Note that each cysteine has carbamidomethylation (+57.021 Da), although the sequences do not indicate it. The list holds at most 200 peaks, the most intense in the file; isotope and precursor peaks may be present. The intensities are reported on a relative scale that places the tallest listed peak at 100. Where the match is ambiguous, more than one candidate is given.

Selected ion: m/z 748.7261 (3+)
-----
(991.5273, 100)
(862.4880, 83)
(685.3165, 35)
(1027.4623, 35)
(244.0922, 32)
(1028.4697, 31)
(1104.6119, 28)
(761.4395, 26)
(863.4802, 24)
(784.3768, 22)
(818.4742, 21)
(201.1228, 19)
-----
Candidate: QVAQEEVQDIIETATEIVTK
Posterior probability: 90%
Modified residues: none
Chemical formula: C96H162N24O37
Calculated mass: 2243.1533 Da
Precursor mass error: +1.4 ppm
Share of listed intensity explained: 90%
Bond coverage: 7 of 19
Order not shown by the fragments: Q1-E6, Q8-D9, A14-K20
Annotated peaks: y7+ (761.4395); y8+ +T (862.4880); y9+ +E (991.5273); y10+ +I (1104.6119); b6+ (685.3165); b7+ +V (784.3768); b9+ +QD (1027.4623); internal-VT (201.1228); internal-QD (244.0922); b9+ M+1 (1028.4697)

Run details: Comparative proteomics of salivary glands from two phytophagous stink bugs, the invasive brown marmorated stink bug and the native southern green stink bug, to characterise salivary proteins potentially involved in plant-insect interactions. Salivary glands were dissected from mature females of each species and analysed by LC-MS/MS. The peptides come from proteins digested with trypsin. MS used: Q Exactive Plus.